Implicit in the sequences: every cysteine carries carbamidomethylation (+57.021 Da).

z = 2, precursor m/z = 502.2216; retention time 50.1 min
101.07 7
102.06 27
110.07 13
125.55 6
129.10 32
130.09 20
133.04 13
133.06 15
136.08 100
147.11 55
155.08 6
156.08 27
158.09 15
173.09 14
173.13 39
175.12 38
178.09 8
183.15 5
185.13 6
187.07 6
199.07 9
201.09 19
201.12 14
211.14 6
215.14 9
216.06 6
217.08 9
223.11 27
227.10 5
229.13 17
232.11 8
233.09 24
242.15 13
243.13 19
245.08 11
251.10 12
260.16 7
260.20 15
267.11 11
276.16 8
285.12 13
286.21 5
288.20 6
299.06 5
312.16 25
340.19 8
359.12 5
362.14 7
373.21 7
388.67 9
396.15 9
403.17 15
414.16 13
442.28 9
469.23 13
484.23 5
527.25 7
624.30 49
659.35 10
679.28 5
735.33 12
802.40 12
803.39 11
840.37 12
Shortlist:
#1 YSEPLEEH: 99%
Modified residues: none
Share of listed intensity explained: 39%
Bond coverage: 7 of 7
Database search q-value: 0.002
Observed mass: 1002.429 Da
Specificity: one end was not made by the enzyme
Fragment assignments: {"136.08": "immonium Y", "624.30": "y5", "102.06": "immonium E", "223.11": "a2", "156.08": "y1", "233.09": "b2-H2O", "414.16": "y3", "110.07": "immonium H", "469.23": "internal-EPLE", "285.12": "y2", "735.33": "y6-H2O", "840.37": "y7", "251.10": "b2", "267.11": "y2-H2O", "396.15": "y3-H2O", "340.19": "internal-EPL", "362.14": "b3-H2O", "527.25": "y4"}

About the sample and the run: Experimental condition: organism: Gallus gallus; fraction: high-pH fraction 7. Protease: trypsin. Instrument and fragmentation method: Q Exactive, HCD.